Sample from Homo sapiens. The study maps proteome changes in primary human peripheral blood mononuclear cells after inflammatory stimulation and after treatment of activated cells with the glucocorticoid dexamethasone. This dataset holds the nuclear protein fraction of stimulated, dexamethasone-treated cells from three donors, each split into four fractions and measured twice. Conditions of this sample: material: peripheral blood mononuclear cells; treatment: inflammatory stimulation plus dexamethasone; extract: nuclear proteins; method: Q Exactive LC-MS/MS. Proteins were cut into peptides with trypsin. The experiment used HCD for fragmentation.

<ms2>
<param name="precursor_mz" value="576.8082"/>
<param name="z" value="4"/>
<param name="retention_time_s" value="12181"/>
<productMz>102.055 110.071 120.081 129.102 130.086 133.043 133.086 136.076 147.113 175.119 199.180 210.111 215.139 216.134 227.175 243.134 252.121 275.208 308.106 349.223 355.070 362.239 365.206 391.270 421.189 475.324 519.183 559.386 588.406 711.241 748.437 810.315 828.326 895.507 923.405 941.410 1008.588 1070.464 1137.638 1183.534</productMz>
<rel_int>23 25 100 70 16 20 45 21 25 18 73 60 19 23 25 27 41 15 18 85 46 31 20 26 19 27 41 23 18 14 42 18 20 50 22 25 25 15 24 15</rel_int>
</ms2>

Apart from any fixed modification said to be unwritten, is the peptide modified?
Yes, this peptide carries carbamidomethylation on C4 and carbamidomethylation on C15.

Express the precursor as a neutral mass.
It is 2303.204 Da, since (m/z − 1.00728) × 4 gives that value.

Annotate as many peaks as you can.
147.11 is y_1 +K | 275.21 is y_2 +K | 362.24 is y_3 +S | 475.32 is y_4 +L | 588.41 is y_5 +I | 748.44 is y_6 +C(+57.02) | 895.51 is y_7 +F | 1008.59 is y_8 +L | 1137.64 is y_9 +E | 227.18 is b_2 +IL | 129.10 is y_1-H2O | 130.09 is y_1-NH3 | 199.18 is a_2 | 421.19 is int(LFC(+57.02)) | 102.06 is imm. E | 110.07 is imm. H | 120.08 is imm. F | 133.04 is imm. C(cam)

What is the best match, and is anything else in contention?
ILAC(+57.02)HGTDSVLELFC(+57.02)ILSKK - secure, 99%

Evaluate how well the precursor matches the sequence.
With a calculated m/z of 576.8077, the error comes to +0.8 ppm.